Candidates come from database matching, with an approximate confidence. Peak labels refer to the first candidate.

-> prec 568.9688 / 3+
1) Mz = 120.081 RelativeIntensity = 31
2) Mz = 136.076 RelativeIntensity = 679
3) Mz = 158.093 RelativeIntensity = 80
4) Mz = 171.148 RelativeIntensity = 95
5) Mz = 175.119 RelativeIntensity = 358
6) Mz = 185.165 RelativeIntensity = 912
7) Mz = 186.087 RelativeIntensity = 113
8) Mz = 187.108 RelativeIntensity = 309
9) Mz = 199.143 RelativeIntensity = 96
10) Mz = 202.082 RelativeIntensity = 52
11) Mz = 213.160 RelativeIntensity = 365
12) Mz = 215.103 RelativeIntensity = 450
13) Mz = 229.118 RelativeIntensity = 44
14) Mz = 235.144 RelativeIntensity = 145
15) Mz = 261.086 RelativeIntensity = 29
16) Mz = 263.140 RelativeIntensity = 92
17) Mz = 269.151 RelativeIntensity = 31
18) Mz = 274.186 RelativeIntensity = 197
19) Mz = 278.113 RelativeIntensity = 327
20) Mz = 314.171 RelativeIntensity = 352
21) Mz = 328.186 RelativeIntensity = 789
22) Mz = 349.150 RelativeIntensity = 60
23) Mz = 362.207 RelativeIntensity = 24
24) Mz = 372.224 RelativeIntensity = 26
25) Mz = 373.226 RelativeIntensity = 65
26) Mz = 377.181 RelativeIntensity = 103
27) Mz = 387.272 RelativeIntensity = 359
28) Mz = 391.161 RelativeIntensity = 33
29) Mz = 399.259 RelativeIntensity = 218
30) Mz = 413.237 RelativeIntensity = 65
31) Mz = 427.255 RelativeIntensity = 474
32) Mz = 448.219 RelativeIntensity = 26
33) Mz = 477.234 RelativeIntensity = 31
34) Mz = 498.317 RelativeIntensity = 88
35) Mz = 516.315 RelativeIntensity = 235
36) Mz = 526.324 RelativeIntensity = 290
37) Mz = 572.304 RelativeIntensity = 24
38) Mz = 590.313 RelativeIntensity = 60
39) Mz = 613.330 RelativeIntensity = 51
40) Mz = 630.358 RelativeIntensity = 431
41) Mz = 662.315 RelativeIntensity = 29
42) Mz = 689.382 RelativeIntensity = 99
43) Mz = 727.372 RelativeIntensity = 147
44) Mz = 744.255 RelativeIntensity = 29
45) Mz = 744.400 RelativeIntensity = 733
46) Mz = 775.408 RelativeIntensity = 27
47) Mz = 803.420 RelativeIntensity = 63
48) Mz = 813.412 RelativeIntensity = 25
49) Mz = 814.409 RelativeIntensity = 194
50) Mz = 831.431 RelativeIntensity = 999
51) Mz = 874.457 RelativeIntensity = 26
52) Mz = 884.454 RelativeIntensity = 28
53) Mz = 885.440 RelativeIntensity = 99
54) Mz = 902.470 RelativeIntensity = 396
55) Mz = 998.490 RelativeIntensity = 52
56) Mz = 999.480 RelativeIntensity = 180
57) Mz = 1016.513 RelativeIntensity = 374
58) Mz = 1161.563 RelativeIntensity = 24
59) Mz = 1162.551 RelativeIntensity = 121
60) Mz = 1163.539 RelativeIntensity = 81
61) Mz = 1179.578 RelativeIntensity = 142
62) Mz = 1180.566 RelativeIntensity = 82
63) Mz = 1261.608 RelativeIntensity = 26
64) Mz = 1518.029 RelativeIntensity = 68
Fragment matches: 175.119 = y1, 274.186 = y2, 387.272 = y3, 516.315 = y4, 630.358 = y5, 744.400 = y6, 831.431 = y7, 902.470 = y8, 1016.513 = y9, 1179.578 = y10, 213.160 = b2, 328.186 = b3, 427.255 = b4, 526.324 = b5, 689.382 = b6, 158.093 = y1-NH3, 613.330 = y5-NH3, 727.372 = y6-NH3, 814.409 = y7-NH3, 884.454 = y8-H2O, 885.440 = y8-NH3, 999.480 = y9-NH3, 1161.563 = y10-H2O, 1162.551 = y10-NH3, 1261.608 = y11-NH3, 185.165 = a2, 399.259 = a4, 171.148 = int. VV-CO, 186.087 = int. NA, 187.108 = int. DV-CO, 199.143 = int. VV, 202.082 = int. SN, 215.103 = int. DV, 229.118 = int. LD, 235.144 = int. VY-CO, 263.140 = int. VY, 278.113 = int. YN, 314.171 = int. DVV, 349.150 = int. YNA, 362.207 = int. VVY, 377.181 = int. VYN, 448.219 = int. VYNA, 477.234 = int. DVVY, 136.076 = imm. Y
Matches:
1. VLDVVYNASNNELVR - firm, 99%
Formula: C74H121N21O25; Theoretical neutral mass: 1703.8842 Da; Error: +0.2 ppm; Intensity explained: 92%; Measured neutral mass: 1703.885 Da

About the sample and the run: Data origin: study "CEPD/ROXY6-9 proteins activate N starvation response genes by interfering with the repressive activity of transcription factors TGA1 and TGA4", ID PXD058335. Sample species: Arabidopsis thaliana. Enzyme: trypsin. The experiment used Q Exactive HF as its mass spectrometer. The software merged each recognised isotope cluster into one peak at charge 1.